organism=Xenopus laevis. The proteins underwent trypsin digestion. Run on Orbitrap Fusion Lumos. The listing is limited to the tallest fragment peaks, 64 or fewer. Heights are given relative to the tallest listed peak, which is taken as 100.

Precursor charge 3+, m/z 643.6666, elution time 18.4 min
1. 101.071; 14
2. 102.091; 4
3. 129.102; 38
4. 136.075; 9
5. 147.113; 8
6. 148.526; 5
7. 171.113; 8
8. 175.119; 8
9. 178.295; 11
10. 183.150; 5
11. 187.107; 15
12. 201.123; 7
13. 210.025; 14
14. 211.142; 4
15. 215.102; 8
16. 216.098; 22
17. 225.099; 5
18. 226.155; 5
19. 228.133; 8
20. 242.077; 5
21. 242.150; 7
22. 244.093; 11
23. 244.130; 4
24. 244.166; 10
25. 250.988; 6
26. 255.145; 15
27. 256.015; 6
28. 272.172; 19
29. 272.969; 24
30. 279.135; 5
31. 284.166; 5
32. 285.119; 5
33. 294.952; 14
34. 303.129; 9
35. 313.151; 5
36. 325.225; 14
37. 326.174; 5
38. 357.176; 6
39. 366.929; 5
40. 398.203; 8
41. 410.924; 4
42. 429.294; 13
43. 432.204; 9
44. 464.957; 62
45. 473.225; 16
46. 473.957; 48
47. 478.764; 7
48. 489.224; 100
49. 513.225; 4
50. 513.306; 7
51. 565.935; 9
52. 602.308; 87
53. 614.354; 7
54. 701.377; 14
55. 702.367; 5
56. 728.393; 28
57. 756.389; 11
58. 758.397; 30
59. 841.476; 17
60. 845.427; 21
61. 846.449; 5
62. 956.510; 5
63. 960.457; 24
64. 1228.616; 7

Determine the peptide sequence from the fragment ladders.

The precursor appears at m/z 643.6666 with charge 3+; its neutral mass is 1927.978 Da.

y series, reading in from the C-terminus, initial value water plus a proton (19.018):
y1 175.119: +156.101 = R
y2 272.172: +97.053 = P
y3 432.204: +160.032 = C(+57.02)
y4 489.224: +57.020 = G
y5 602.308: +113.084 = L/I
y6 701.377: +99.069 = V
y7 758.397: +57.020 = G
y8 845.427: +87.030 = S
y9 960.457: +115.030 = D
Delta mass, final y ion to intact peptide (MH+): 968.53 = a gap that this step does not resolve

b ladder as read from the N-terminus, with a proton (1.007) as the base:
b2 226.155: +225.148 = a gap that fits K + P (order open)
b3 325.225: +99.070 = V
b5 513.306: +188.081 = a gap that fits G + M, or S + T (order open)
b6 614.354: +101.048 = T
b7 728.393: +114.039 = N
b8 841.476: +113.083 = L/I
b 1228.616: +387.140 = a gap that this step does not resolve

Across the two ladders, b 841.476 to the complement of y 960.457: 128.06 = Q

So far the sequence reads [gap 225.148]V[gap 188.081]TNLQDSGVLGC(+57.02)PR, with masses in place of the unread parts. L is written for L/I.

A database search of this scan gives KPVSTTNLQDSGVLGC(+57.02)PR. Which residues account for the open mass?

225.148 Da is KP, whose residues add up to 225.148.
188.081 Da is ST, whose residues add up to 188.080.
Its calculated mass is 1927.979 Da, and the precursor gives 1927.978.

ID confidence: 99%
Peak identities: 489.224 y(4) | 602.308 y(5) | 758.397 y(7) | 728.393 b(7) | 960.457 y(9) | 216.098 internal TN | 845.427 y(8) | 272.172 y(2) | 841.476 b(8) | 255.145 y(2)-NH3 | 187.107 internal VS | 325.225 b(3) | 101.071 Imm-Q | 701.377 y(6) | 244.093 internal QD | 432.204 y(3) | 175.119 y(1) | 171.113 internal LG | 228.133 internal NL | 242.150 internal LQ | 513.306 b(5) | 614.354 b(6) | 1228.616 b(12) | 357.176 internal LQD | 226.155 b(2) | 244.130 internal SGV